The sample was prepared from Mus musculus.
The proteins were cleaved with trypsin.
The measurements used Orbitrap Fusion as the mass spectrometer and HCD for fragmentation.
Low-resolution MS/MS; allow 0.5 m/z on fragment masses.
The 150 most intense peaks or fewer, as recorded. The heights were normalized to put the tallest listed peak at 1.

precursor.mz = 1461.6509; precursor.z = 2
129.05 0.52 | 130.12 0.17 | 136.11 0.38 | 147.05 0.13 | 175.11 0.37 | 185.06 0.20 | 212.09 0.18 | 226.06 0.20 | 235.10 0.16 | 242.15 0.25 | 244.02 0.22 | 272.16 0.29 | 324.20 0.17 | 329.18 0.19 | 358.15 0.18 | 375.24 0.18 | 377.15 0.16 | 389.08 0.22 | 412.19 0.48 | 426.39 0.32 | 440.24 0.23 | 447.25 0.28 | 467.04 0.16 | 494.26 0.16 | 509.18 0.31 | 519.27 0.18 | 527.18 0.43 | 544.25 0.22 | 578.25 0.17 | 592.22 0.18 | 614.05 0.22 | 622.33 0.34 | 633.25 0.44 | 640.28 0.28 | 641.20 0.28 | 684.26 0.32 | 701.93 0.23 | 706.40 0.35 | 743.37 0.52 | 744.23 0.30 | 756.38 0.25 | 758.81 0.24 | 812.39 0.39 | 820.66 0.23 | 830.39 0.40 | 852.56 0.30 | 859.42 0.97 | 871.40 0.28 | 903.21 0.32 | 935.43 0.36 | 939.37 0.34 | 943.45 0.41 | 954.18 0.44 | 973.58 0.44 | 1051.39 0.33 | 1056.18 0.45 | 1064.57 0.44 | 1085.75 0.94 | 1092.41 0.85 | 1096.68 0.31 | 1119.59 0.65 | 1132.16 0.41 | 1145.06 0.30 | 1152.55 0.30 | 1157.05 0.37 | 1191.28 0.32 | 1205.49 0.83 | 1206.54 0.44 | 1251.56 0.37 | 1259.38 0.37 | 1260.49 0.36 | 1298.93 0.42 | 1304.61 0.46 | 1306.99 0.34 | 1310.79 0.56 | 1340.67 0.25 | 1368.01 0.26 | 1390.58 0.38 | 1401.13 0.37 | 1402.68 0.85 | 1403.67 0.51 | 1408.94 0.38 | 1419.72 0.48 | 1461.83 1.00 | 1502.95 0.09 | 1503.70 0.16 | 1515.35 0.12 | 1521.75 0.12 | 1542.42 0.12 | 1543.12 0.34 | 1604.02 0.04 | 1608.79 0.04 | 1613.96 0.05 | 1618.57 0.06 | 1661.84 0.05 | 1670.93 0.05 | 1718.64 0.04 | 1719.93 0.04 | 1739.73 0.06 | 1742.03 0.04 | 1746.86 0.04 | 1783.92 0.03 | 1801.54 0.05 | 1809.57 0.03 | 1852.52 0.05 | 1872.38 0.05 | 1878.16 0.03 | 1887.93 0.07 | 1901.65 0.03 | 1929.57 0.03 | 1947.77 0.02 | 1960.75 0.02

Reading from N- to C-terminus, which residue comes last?
R, arginine.

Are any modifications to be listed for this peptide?
Negative.

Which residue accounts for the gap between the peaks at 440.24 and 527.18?
It works out to 86.94, which fits serine (S) (residue mass 87.03).

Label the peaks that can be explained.
y5 447.25, y6 633.25, y8 859.42, y9 973.58, y13 1402.68, y13(2+) 701.93, y14 1503.70, y24(2+) 1310.79, b4 440.24, b5 527.18, b6 640.28, b7 743.37, b8 830.39, b10 1092.41, b11 1205.49, b12 1304.61, b13 1419.72, b5-18 509.18, b6-18 622.33, b8-18 812.39, b9-18 943.45, a2 147.05, a4 412.19, y1 or b2 175.11, b7 iso1 744.23, b11 iso1 1206.54, y13 iso1 1403.67

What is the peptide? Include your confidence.
SSQHSLCSMMIVDTPGFQNPEWGGSAR [very strong]

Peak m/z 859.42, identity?
What appears at m/z 859.42 is y8, namely the last 8 residues (PEWGGSAR), charge 1+.